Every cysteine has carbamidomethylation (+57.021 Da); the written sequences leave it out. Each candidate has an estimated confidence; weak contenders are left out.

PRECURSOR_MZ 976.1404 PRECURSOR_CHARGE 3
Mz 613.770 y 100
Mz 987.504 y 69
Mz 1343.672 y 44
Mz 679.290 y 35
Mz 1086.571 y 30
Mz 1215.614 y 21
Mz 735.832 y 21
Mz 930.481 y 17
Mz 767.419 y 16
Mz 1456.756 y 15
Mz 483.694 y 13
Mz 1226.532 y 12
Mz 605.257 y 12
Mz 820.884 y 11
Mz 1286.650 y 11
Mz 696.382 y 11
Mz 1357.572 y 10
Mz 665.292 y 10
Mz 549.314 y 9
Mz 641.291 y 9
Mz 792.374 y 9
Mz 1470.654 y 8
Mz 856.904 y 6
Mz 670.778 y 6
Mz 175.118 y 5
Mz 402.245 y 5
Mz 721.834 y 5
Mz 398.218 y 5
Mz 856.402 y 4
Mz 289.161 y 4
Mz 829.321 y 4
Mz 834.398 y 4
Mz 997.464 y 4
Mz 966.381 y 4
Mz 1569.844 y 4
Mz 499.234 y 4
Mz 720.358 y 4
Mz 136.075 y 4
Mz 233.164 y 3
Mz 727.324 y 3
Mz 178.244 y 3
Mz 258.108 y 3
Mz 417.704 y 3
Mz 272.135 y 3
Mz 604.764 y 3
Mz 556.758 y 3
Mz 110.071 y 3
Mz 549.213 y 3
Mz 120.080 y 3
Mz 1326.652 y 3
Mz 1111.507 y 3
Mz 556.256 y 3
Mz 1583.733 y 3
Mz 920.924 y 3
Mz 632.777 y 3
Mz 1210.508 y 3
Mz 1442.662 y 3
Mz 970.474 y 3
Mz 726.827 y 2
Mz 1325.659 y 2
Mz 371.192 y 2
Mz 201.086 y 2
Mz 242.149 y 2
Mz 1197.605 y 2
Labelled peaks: 175.118 is y1 +R | 289.161 is y2 +N | 402.245 is y3 +I | 549.314 is y4 +F | 696.382 is y5 +F | 767.419 is y6 +A | 930.481 is y7 +Y | 987.504 is y8 +G | 1086.571 is y9 +V | 1215.614 is y10 +E | 1286.650 is y11 +A | 1343.672 is y12 +G | 1456.756 is y13 +L | 1569.844 is y14 +L | 398.218 is b3 +FLH | 720.358 is b6 +ANH | 834.398 is b7 +N | 417.704 is b7²⁺ | 997.464 is b8 +Y | 499.234 is b8²⁺ | 1111.507 is b9 +N | 556.256 is b9²⁺ | 1226.532 is b10 +D | 613.770 is b10²⁺ | 1357.572 is b11 +M | 679.290 is b11²⁺ | 1470.654 is b12 +L | 735.832 is b12²⁺ | 1583.733 is b13 +L | 792.374 is b13²⁺ | 820.884 is b14²⁺ +G | 856.402 is b15²⁺ +A | 920.924 is b16²⁺ +E | 272.135 is y2-NH3 | 1197.605 is y10-H2O | 1325.659 is y12-H2O | 1326.652 is y12-NH3 | 604.764 is b10-H2O²⁺ | 605.257 is b10-NH3²⁺ | 670.778 is b11-NH3²⁺ | 726.827 is b12-H2O²⁺ | 727.324 is b12-NH3²⁺ | 233.164 is a2 | 1442.662 is a12 | 201.086 is internal-AE | 242.149 is internal-LGA | 258.108 is internal-GAE | 371.192 is internal-LGAE | 110.071 is imm. H | 120.080 is imm. F | 136.075 is imm. Y | 556.758 is b9²⁺ 13C | 856.904 is b15²⁺ 13C
Putative peptide: FLHANHNYNDMLLGAEVGYAFFINR - 0.99
Modifications: none
Error: -0.9 ppm
Observed mass: 2925.399 Da
Residues the ladder does not order: F1-H3, A4-H6

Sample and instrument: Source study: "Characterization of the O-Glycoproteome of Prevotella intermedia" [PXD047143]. Sample from Prevotella intermedia ATCC 25611 = DSM 20706. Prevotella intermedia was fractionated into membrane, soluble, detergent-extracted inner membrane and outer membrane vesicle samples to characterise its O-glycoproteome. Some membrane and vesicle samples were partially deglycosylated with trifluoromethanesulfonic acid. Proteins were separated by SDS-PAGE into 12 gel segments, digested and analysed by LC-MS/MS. Conditions of this sample: strain: ATCC 25611. The protease here was trypsin. Instrument of acquisition: Orbitrap Fusion Lumos.